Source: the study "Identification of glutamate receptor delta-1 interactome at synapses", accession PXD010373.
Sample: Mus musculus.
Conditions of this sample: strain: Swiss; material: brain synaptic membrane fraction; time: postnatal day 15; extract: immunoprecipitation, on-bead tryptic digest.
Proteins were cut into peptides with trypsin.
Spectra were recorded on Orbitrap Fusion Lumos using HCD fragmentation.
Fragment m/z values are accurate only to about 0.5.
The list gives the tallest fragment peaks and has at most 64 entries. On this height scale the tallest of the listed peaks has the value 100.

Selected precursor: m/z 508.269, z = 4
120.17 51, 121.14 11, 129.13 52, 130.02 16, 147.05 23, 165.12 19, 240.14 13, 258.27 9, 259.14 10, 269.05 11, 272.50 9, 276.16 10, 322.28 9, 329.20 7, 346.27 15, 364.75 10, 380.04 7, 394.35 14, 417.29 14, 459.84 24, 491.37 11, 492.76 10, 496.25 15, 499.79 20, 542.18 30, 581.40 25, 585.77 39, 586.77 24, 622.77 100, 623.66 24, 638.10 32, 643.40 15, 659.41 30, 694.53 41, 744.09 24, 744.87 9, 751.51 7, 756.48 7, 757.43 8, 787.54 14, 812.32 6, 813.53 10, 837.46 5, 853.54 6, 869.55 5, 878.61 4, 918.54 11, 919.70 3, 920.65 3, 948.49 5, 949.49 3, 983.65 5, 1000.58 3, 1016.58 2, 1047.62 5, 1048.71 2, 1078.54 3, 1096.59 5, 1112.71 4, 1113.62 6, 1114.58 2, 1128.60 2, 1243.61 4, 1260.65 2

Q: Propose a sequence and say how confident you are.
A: FQMHVLLNEMKELAAQK
Certainty: 0.99

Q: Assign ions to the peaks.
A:
120.17 → Imm-F
129.13 → y1-H2O
147.05 → y1
258.27 → y2-NH3 or b2-H2O
259.14 → b2-NH3
276.16 → b2
322.28 → b5++
329.20 → y3-NH3
346.27 → y3
394.35 → y7++
417.29 → y4
459.84 → y8++
492.76 → b8++
542.18 → y14+++
581.40 → y10++
585.77 → y15+++
638.10 → y11++
643.40 → b5
659.41 → y6
694.53 → y12++
744.09 → y13++
756.48 → b6
787.54 → y7
869.55 → b7
918.54 → y8
919.70 → y8 isotope
983.65 → b8
1047.62 → y9
1048.71 → y9 isotope
1112.71 → b9
1243.61 → b10

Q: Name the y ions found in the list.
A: y1, y3, y4, y6, y7, y8, y9, y10, y11, y12, y13, y14 and y15.

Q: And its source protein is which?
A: AMP deaminase 2 (Ampd2, Q9DBT5), residues 332 to 348.

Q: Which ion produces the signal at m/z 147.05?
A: For m/z 147.05, the assignment is y1: the last residue (K), charge 1+.

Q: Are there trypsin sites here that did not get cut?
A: missed=1; after K11.